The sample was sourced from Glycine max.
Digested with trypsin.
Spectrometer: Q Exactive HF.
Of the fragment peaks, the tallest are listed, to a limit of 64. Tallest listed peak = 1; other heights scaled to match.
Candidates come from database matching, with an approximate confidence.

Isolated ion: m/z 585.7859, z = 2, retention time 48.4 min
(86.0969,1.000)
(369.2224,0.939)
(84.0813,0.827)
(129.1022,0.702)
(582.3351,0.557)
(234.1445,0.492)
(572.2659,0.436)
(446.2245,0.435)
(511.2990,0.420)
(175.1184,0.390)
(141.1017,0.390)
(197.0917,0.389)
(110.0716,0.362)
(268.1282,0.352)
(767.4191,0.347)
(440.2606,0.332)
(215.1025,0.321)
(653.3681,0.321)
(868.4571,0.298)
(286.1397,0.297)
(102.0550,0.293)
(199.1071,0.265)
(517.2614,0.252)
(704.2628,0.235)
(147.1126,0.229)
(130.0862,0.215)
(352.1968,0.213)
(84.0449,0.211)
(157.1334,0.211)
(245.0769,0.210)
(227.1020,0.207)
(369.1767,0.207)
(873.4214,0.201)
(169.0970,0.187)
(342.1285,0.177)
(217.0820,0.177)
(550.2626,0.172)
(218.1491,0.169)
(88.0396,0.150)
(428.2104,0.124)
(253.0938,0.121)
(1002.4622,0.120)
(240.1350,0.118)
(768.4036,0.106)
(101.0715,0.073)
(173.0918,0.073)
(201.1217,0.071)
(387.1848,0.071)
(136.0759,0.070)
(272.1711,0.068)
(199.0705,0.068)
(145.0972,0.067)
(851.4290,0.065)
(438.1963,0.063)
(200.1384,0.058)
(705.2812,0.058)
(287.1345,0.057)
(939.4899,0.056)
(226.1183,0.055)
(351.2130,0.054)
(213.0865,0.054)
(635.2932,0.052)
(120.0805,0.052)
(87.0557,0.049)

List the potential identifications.
APEDLQAPDSK (high, 99%)

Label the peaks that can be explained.
84.0449 imm. E-H2O
84.0813 imm. K-NH3
86.0969 imm. L/I
88.0396 imm. D
101.0715 imm. Q
102.0550 imm. E
129.1022 y1-H2O
130.0862 y1-NH3
141.1017 a2
147.1126 y1
169.0970 b2
234.1445 y2
342.1285 internal-PED
428.2104 y4-H2O
446.2245 y4
517.2614 y5
550.2626 y10²⁺

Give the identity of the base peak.
The identity of the m/z 86.0969 peak is imm. L/I: the immonium ion of leucine or isoleucine.

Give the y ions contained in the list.
y1, y2, y4, y5 and y10.